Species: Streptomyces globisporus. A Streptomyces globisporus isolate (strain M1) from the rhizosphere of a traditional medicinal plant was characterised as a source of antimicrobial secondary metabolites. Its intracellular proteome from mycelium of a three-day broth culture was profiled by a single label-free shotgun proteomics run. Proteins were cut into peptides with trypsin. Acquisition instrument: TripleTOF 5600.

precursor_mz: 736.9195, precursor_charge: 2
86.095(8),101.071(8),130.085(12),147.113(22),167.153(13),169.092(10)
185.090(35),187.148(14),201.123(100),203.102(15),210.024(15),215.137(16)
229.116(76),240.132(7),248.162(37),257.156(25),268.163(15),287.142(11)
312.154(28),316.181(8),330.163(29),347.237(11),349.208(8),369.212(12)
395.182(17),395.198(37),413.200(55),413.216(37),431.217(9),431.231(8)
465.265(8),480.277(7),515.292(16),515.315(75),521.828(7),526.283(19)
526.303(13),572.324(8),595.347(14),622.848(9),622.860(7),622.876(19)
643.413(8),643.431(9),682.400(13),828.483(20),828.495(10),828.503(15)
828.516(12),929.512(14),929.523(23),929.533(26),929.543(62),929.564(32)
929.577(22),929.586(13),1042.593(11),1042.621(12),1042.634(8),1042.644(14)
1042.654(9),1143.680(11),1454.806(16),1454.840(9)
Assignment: DLTTITGQKPAVTK
Certainty: very high, 99%
Theoretical neutral mass: 1471.8246 Da | Matched intensity: 53% | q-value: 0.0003 | Protein match: Large ribosomal subunit protein uL5 (rplE, A0ABN8UUK2) | Organism: Streptomyces globisporus | Order taken from the database: D1-L2, G7-Q8, P10-V12
Fragment assignments: {"a2": 201.123, "b2": 229.116, "y5": 515.315, "y9": 929.543, "b4-H2O": 413.200, "y2": 248.162, "internal-TT-H2O": 185.090, "b3": 330.163, "b3-H2O": 312.154, "y1": 147.113, "b5-H2O": 526.283, "internal-LT": 215.137, "internal-TT": 203.102, "y10": 1042.621, "internal-PAVT": 369.212, "y1-NH3": 130.085, "y11": 1143.680, "y8": 828.495, "b4": 431.217, "L/I immonium": 86.095, "y6": 643.413, "Q immonium": 101.071, "y12++": 622.860}